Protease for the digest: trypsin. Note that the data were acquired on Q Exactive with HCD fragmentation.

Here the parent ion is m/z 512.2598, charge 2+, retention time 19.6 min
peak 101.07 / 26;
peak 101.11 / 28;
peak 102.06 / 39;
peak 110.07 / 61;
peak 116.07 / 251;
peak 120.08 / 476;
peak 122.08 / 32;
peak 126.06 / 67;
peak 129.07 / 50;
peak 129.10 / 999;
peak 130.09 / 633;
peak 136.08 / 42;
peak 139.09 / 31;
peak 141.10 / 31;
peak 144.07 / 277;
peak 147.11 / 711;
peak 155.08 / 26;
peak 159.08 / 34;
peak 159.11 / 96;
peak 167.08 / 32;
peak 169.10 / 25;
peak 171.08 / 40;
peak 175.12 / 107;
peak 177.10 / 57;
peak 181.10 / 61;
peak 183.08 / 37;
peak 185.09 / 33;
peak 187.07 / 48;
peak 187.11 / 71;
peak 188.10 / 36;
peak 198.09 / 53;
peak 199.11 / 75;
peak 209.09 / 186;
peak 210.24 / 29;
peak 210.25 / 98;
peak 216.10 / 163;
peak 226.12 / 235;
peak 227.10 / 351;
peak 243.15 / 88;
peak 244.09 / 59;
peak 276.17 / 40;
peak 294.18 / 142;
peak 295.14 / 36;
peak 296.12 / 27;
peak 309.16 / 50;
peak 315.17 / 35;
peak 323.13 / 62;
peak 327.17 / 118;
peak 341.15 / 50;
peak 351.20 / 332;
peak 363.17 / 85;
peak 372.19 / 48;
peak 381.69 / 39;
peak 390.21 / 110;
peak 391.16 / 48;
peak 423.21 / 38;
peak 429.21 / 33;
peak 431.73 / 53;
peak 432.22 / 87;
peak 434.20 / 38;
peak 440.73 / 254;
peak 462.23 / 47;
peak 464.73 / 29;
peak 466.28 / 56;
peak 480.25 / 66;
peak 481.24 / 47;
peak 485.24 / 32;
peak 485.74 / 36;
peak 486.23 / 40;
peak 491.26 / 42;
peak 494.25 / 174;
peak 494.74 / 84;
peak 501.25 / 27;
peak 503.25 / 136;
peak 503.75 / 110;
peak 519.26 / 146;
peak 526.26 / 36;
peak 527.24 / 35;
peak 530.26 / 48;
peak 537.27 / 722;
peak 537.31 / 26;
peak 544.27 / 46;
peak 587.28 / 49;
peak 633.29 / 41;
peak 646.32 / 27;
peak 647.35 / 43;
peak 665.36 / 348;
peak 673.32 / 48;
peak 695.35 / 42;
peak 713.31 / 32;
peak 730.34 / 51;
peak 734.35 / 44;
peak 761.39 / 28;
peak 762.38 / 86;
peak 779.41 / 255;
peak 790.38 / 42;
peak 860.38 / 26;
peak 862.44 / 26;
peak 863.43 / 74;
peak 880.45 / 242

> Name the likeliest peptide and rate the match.
* (ac)-TTNKGEGFK: confident, 99%

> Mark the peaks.
101.11 (K immonium), 102.06 (E immonium), 116.07 (a1), 120.08 (F immonium), 129.10 (y1-H2O), 130.09 (y1-NH3), 144.07 (b1), 147.11 (y1), 159.08 (internal-GE-CO), 187.07 (internal-GE), 188.10 (internal-TN-CO), 198.09 (internal-TN-H2O), 216.10 (internal-TN), 227.10 (b2-H2O), 243.15 (internal-NK), 244.09 (internal-GEG), 276.17 (y2-H2O), 294.18 (y2), 315.17 (internal-KGE), 341.15 (b3-H2O), 351.20 (y3), 372.19 (internal-KGEG), 381.69 (y7-NH3^2), 390.21 (y7^2), 391.16 (internal-GEGF), 429.21 (internal-NKGE), 431.73 (y8-H2O^2), 432.22 (y8-NH3^2), 440.73 (y8^2), 462.23 (y4-H2O), 480.25 (y4), 503.25 (parent-H2O^2), 503.75 (parent-NH3^2), 519.26 (y5-H2O), 526.26 (b5-H2O), 527.24 (b5-NH3), 537.27 (y5), 544.27 (b5), 647.35 (y6-H2O), 665.36 (y6), 673.32 (b6), 713.31 (b7-NH3), 730.34 (b7), 761.39 (y7-H2O), 762.38 (y7-NH3), 779.41 (y7), 860.38 (b8-NH3), 862.44 (y8-H2O), 863.43 (y8-NH3), 880.45 (y8)

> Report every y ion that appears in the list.
y1, y2, y3, y4, y5, y6, y7 and y8.